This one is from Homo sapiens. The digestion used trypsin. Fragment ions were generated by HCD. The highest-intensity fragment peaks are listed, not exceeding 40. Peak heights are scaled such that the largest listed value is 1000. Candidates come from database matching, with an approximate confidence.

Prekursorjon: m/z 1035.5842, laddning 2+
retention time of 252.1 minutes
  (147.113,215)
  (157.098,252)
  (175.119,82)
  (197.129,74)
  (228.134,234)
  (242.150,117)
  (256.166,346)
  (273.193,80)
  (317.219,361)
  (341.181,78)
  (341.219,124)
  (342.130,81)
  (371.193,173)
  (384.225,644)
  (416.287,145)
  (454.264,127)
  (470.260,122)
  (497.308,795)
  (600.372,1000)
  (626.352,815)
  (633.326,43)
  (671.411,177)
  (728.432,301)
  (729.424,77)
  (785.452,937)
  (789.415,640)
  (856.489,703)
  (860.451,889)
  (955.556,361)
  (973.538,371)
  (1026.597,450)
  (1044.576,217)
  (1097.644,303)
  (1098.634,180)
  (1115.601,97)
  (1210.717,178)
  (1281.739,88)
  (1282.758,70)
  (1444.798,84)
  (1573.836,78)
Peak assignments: 147.113 is y1 +K, 317.219 is y3 +GI, 416.287 is y4 +V, 600.372 is y6 +PS, 671.411 is y7 +A, 728.432 is y8 +G, 785.452 is y9 +G, 856.489 is y10 +A, 955.556 is y11 +V, 1026.597 is y12 +A, 1210.717 is y14 +LA, 157.098 is b1 +[+43.0058]-L, 256.166 is b2 +V, 384.225 is b3 +Q, 497.308 is b4 +I, 626.352 is b5 +E, 789.415 is b6 +Y, 860.451 is b7 +A, 973.538 is b8 +L, 1044.576 is b9 +A, 1115.601 is b10 +A, 228.134 is int VQ, 242.150 is int QI, 341.181 is int PSVG, 341.219 is int VQI, 371.193 is int QIE, 454.264 is int PSVGI, 470.260 is int VQIE
Peptide: [+43.0058]-LVQIEYALAAVAGGAPSVGIK (prob. 0.99)
Elemental formula: C94H156N24O28 | Calculated monoisotopic mass: 2069.1521 Da | Mass error: +0.8 ppm | Matched intensity: 90% | Protein match: Proteasome subunit alpha type-2 (PSMA2, P25787) | Taxon: Homo sapiens | Measured neutral mass: 2069.154 Da | Residues the ladder does not order: P16-S17, G19-I20